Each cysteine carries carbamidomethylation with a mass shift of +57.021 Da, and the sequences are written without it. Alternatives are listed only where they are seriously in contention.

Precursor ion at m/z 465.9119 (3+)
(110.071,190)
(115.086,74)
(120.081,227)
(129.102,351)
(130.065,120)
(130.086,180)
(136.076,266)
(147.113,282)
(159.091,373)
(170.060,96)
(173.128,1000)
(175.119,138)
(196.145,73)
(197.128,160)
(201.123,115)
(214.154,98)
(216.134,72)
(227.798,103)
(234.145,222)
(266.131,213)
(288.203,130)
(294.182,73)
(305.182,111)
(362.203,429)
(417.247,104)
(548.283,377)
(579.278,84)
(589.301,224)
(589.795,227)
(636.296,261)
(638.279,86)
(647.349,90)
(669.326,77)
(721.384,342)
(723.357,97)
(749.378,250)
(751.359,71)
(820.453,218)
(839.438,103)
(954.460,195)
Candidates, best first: {"SIQLDGLVWGASK plus a sodium ion in place of a proton (+21.982 Da), site not determined": 0.90}
Source protein: Elongation factor 1-delta (Eef1d, P57776)
Precursor neutral mass: 1394.714 Da
Peak assignments: a2 (173.128), y4 (362.203), y5 (548.283), imm. W (159.091), y1-H2O (129.102), a7 (721.384), y1 (147.113), b6 (636.296), b7 (749.378), y11-NH3++ (589.795), y11-H2O++ (589.301), y2 (234.145), y5-NH3++ (266.131), y9 (954.460), y1-NH3 (130.086), b2 (201.123), y3 (305.182), y6 (647.349), b5 (579.278), y2-H2O (216.134)

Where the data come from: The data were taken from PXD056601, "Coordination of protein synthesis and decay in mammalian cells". The sample was prepared from Mus musculus. The protease here was trypsin. Precursors were fragmented using HCD; instrument: Orbitrap Exploris 480.